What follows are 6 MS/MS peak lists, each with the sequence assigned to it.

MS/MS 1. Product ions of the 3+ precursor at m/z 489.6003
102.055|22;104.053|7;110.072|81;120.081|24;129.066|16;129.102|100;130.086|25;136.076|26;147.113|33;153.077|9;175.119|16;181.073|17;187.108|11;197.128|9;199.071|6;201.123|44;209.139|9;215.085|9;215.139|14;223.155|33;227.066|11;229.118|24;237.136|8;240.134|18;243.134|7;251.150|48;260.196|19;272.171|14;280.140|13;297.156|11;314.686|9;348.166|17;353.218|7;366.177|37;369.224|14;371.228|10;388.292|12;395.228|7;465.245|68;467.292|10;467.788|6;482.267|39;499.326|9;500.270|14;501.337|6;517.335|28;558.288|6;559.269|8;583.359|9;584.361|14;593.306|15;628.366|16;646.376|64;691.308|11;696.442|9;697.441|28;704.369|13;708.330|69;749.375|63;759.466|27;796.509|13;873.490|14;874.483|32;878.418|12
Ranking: {"HIDVQDLEEKLK": "99%"}
Peak assignments:
102.055|22 = imm(E);104.053|7 = unknown;110.072|81 = imm(H);120.081|24 = unknown;129.066|16 = unknown;129.102|100 = y1-H2O;130.086|25 = y1-NH3;136.076|26 = unknown;147.113|33 = y1;153.077|9 = unknown;175.119|16 = unknown;181.073|17 = unknown;187.108|11 = unknown;197.128|9 = unknown;199.071|6 = unknown;201.123|44 = internal ID-CO;209.139|9 = unknown;215.085|9 = unknown;215.139|14 = internal LE-CO;223.155|33 = a2;227.066|11 = unknown;229.118|24 = internal ID;237.136|8 = unknown;240.134|18 = unknown;243.134|7 = internal LE;251.150|48 = b2;260.196|19 = y2;272.171|14 = unknown;280.140|13 = unknown;297.156|11 = b5 2+;314.686|9 = y5-H2O 2+;348.166|17 = b3-H2O;353.218|7 = unknown;366.177|37 = b3;369.224|14 = unknown;371.228|10 = y6-H2O 2+;388.292|12 = y3;395.228|7 = unknown;465.245|68 = b4;467.292|10 = unknown;467.788|6 = unknown;482.267|39 = unknown;499.326|9 = y4-H2O;500.270|14 = internal LEEK;501.337|6 = unknown;517.335|28 = y4;558.288|6 = unknown;559.269|8 = unknown;583.359|9 = unknown;584.361|14 = unknown;593.306|15 = b5;628.366|16 = y5-H2O;646.376|64 = y5;691.308|11 = b6-NH3;696.442|9 = unknown;697.441|28 = unknown;704.369|13 = unknown;708.330|69 = b6;749.375|63 = unknown;759.466|27 = y6;796.509|13 = unknown;873.490|14 = unknown;874.483|32 = y7;878.418|12 = unknown

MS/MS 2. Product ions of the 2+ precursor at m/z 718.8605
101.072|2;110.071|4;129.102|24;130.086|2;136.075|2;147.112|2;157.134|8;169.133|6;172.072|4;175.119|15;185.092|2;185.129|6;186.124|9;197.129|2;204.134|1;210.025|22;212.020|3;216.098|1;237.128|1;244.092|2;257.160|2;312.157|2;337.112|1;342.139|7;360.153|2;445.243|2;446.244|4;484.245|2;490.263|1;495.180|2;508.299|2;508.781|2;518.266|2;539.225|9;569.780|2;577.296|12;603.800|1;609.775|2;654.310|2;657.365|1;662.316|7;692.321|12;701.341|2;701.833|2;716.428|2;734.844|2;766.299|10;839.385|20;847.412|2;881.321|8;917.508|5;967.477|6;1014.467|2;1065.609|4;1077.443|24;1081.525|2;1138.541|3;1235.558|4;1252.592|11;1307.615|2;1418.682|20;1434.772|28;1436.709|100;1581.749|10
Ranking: {"LANGNKFDSSLDR": "99%"}
Peak assignments:
101.072|2 = unknown;110.071|4 = unknown;129.102|24 = unknown;130.086|2 = unknown;136.075|2 = unknown;147.112|2 = unknown;157.134|8 = a2;169.133|6 = unknown;172.072|4 = unknown;175.119|15 = y1;185.092|2 = unknown;185.129|6 = b2;186.124|9 = unknown;197.129|2 = unknown;204.134|1 = unknown;210.025|22 = unknown;212.020|3 = unknown;216.098|1 = unknown;237.128|1 = unknown;244.092|2 = unknown;257.160|2 = unknown;312.157|2 = unknown;337.112|1 = unknown;342.139|7 = unknown;360.153|2 = unknown;445.243|2 = unknown;446.244|4 = unknown;484.245|2 = y8 2+;490.263|1 = y4;495.180|2 = unknown;508.299|2 = unknown;508.781|2 = unknown;518.266|2 = unknown;539.225|9 = unknown;569.780|2 = y10 2+;577.296|12 = y5;603.800|1 = unknown;609.775|2 = unknown;654.310|2 = unknown;657.365|1 = unknown;662.316|7 = y12 2+;692.321|12 = y6;701.341|2 = unknown;701.833|2 = unknown;716.428|2 = unknown;734.844|2 = unknown;766.299|10 = unknown;839.385|20 = y7;847.412|2 = unknown;881.321|8 = unknown;917.508|5 = unknown;967.477|6 = y8;1014.467|2 = unknown;1065.609|4 = unknown;1077.443|24 = unknown;1081.525|2 = y9;1138.541|3 = y10;1235.558|4 = y11-NH3;1252.592|11 = y11;1307.615|2 = unknown;1418.682|20 = unknown;1434.772|28 = unknown;1436.709|100 = precursor;1581.749|10 = unknown

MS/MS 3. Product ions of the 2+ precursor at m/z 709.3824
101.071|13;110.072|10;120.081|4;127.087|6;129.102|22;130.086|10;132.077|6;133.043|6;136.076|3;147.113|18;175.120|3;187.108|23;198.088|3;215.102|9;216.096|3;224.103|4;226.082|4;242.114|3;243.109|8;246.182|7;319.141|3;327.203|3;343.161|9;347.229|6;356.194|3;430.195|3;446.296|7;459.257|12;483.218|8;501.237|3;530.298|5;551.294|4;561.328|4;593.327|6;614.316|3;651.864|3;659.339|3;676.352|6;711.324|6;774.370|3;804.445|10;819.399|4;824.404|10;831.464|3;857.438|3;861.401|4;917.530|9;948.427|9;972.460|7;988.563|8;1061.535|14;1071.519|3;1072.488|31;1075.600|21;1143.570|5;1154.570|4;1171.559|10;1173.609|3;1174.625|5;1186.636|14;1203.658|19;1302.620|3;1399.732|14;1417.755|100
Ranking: {"DVQSALKDDVTVK": "99%"}
Peak assignments:
101.071|13 = imm(Q);110.072|10 = unknown;120.081|4 = unknown;127.087|6 = unknown;129.102|22 = y1-H2O;130.086|10 = y1-NH3;132.077|6 = unknown;133.043|6 = unknown;136.076|3 = unknown;147.113|18 = y1;175.120|3 = unknown;187.108|23 = a2;198.088|3 = unknown;215.102|9 = b2;216.096|3 = unknown;224.103|4 = unknown;226.082|4 = unknown;242.114|3 = unknown;243.109|8 = unknown;246.182|7 = y2;319.141|3 = unknown;327.203|3 = unknown;343.161|9 = b3;347.229|6 = y3;356.194|3 = unknown;430.195|3 = b4;446.296|7 = y4;459.257|12 = unknown;483.218|8 = b5-H2O;501.237|3 = b5;530.298|5 = unknown;551.294|4 = unknown;561.328|4 = y5;593.327|6 = y11-H2O 2+;614.316|3 = b6;651.864|3 = y12 2+;659.339|3 = unknown;676.352|6 = y6;711.324|6 = unknown;774.370|3 = unknown;804.445|10 = y7;819.399|4 = unknown;824.404|10 = unknown;831.464|3 = unknown;857.438|3 = b8;861.401|4 = unknown;917.530|9 = y8;948.427|9 = unknown;972.460|7 = b9;988.563|8 = y9;1061.535|14 = unknown;1071.519|3 = b10;1072.488|31 = unknown;1075.600|21 = y10;1143.570|5 = unknown;1154.570|4 = b11-H2O;1171.559|10 = unknown;1173.609|3 = unknown;1174.625|5 = unknown;1186.636|14 = y11-NH3;1203.658|19 = y11;1302.620|3 = unknown;1399.732|14 = unknown;1417.755|100 = precursor

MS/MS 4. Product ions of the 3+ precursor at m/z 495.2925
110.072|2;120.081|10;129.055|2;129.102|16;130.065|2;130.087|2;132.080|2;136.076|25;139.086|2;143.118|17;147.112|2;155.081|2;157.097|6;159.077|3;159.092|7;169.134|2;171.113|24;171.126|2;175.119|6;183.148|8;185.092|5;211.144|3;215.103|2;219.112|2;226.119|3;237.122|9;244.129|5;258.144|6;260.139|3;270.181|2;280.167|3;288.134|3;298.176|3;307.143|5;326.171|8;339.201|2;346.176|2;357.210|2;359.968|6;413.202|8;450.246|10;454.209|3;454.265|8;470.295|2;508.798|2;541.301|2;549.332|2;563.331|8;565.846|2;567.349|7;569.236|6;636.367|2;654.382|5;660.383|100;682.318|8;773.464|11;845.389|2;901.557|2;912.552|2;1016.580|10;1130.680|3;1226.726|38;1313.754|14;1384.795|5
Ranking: {"VASPLDKIPLFQR": "99%"}
Peak assignments:
110.072|2 = unknown;120.081|10 = imm(F);129.055|2 = unknown;129.102|16 = unknown;130.065|2 = unknown;130.087|2 = unknown;132.080|2 = unknown;136.076|25 = unknown;139.086|2 = unknown;143.118|17 = a2;147.112|2 = unknown;155.081|2 = unknown;157.097|6 = internal SP-CO;159.077|3 = internal AS;159.092|7 = unknown;169.134|2 = unknown;171.113|24 = b2;171.126|2 = unknown;175.119|6 = y1;183.148|8 = internal PL-CO;185.092|5 = internal SP;211.144|3 = internal PL;215.103|2 = unknown;219.112|2 = unknown;226.119|3 = unknown;237.122|9 = unknown;244.129|5 = internal DK;258.144|6 = b3;260.139|3 = unknown;270.181|2 = unknown;280.167|3 = internal SPL-H2O;288.134|3 = unknown;298.176|3 = internal SPL;307.143|5 = unknown;326.171|8 = internal PLD;339.201|2 = unknown;346.176|2 = unknown;357.210|2 = unknown;359.968|6 = unknown;413.202|8 = internal SPLD;450.246|10 = y3;454.209|3 = unknown;454.265|8 = internal PLDK;470.295|2 = internal LDKI;508.798|2 = y8 2+;541.301|2 = unknown;549.332|2 = unknown;563.331|8 = y4;565.846|2 = unknown;567.349|7 = internal PLDKI;569.236|6 = unknown;636.367|2 = unknown;654.382|5 = unknown;660.383|100 = y5;682.318|8 = unknown;773.464|11 = y6;845.389|2 = unknown;901.557|2 = y7;912.552|2 = unknown;1016.580|10 = y8;1130.680|3 = unknown;1226.726|38 = y10;1313.754|14 = y11;1384.795|5 = y12

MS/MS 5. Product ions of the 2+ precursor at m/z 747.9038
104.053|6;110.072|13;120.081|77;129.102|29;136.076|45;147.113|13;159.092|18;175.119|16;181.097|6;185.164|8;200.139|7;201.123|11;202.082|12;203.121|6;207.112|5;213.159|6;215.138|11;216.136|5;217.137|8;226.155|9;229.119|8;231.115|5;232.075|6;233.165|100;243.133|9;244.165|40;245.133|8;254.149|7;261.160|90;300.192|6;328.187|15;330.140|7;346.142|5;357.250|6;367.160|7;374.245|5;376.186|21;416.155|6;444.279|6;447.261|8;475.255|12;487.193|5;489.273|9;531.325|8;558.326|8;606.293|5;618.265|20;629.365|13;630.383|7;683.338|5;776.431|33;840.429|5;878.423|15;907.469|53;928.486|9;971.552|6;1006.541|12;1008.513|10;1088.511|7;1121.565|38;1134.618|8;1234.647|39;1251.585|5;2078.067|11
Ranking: {"IFLDVMFANSLPK": "99%"}
Peak assignments:
104.053|6 = imm(M);110.072|13 = unknown;120.081|77 = imm(F);129.102|29 = y1-H2O;136.076|45 = unknown;147.113|13 = y1;159.092|18 = unknown;175.119|16 = unknown;181.097|6 = unknown;185.164|8 = unknown;200.139|7 = unknown;201.123|11 = internal SL;202.082|12 = internal NS;203.121|6 = internal VM-CO;207.112|5 = unknown;213.159|6 = unknown;215.138|11 = unknown;216.136|5 = unknown;217.137|8 = unknown;226.155|9 = y2-H2O;229.119|8 = internal LD;231.115|5 = internal VM;232.075|6 = unknown;233.165|100 = a2;243.133|9 = unknown;244.165|40 = y2;245.133|8 = unknown;254.149|7 = unknown;261.160|90 = b2;300.192|6 = unknown;328.187|15 = internal LDV;330.140|7 = unknown;346.142|5 = internal DVM;357.250|6 = y3;367.160|7 = unknown;374.245|5 = b3;376.186|21 = internal FLD;416.155|6 = unknown;444.279|6 = y4;447.261|8 = unknown;475.255|12 = internal FLDV;487.193|5 = unknown;489.273|9 = b4;531.325|8 = unknown;558.326|8 = y5;606.293|5 = unknown;618.265|20 = unknown;629.365|13 = y6;630.383|7 = unknown;683.338|5 = unknown;776.431|33 = y7;840.429|5 = unknown;878.423|15 = unknown;907.469|53 = y8;928.486|9 = unknown;971.552|6 = unknown;1006.541|12 = y9;1008.513|10 = unknown;1088.511|7 = unknown;1121.565|38 = y10;1134.618|8 = unknown;1234.647|39 = y11;1251.585|5 = unknown;2078.067|11 = unknown

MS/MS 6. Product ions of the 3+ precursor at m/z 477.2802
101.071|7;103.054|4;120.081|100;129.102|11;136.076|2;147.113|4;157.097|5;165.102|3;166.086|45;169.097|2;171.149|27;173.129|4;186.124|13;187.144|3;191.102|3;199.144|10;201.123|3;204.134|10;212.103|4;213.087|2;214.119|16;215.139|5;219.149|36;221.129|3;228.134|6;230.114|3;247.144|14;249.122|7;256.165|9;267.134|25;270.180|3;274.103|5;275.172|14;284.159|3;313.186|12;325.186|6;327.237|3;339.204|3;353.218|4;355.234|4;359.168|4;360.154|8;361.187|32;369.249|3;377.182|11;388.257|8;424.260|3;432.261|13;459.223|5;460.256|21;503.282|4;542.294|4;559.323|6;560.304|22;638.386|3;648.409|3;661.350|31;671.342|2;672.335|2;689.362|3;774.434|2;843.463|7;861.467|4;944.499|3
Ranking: {"VVGVLTSLTGDLAGK": "99%"}
Peak assignments:
101.071|7 = unknown;103.054|4 = unknown;120.081|100 = unknown;129.102|11 = y1-H2O;136.076|2 = unknown;147.113|4 = y1;157.097|5 = unknown;165.102|3 = unknown;166.086|45 = unknown;169.097|2 = unknown;171.149|27 = a2;173.129|4 = unknown;186.124|13 = y2-H2O;187.144|3 = unknown;191.102|3 = unknown;199.144|10 = b2;201.123|3 = unknown;204.134|10 = y2;212.103|4 = unknown;213.087|2 = unknown;214.119|16 = unknown;215.139|5 = unknown;219.149|36 = unknown;221.129|3 = unknown;228.134|6 = unknown;230.114|3 = unknown;247.144|14 = unknown;249.122|7 = unknown;256.165|9 = b3;267.134|25 = unknown;270.180|3 = internal GVL;274.103|5 = internal TGD;275.172|14 = y3;284.159|3 = unknown;313.186|12 = unknown;325.186|6 = unknown;327.237|3 = a4;339.204|3 = unknown;353.218|4 = unknown;355.234|4 = b4;359.168|4 = unknown;360.154|8 = unknown;361.187|32 = unknown;369.249|3 = internal VGVL;377.182|11 = unknown;388.257|8 = y4;424.260|3 = unknown;432.261|13 = unknown;459.223|5 = unknown;460.256|21 = unknown;503.282|4 = y5;542.294|4 = y6-H2O;559.323|6 = unknown;560.304|22 = y6;638.386|3 = b7-H2O;648.409|3 = unknown;661.350|31 = y7;671.342|2 = unknown;672.335|2 = unknown;689.362|3 = unknown;774.434|2 = y8;843.463|7 = y9-H2O;861.467|4 = y9;944.499|3 = y10-H2O

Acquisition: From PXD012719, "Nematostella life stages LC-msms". The sample was obtained from Nematostella vectensis. Eggs dejellied with cysteine; lysis in 8 M urea/ammonium bicarbonate, DTT/iodoacetamide, trypsin digestion, C18 StageTip desalting; nanoUHPLC 180-min gradient on 50 cm PepMap C18, Q Exactive Plus, data-dependent top-15 HCD. The peptides come from proteins digested with trypsin. Fragment peaks have been charge-reduced to 1+ wherever their charge could be determined.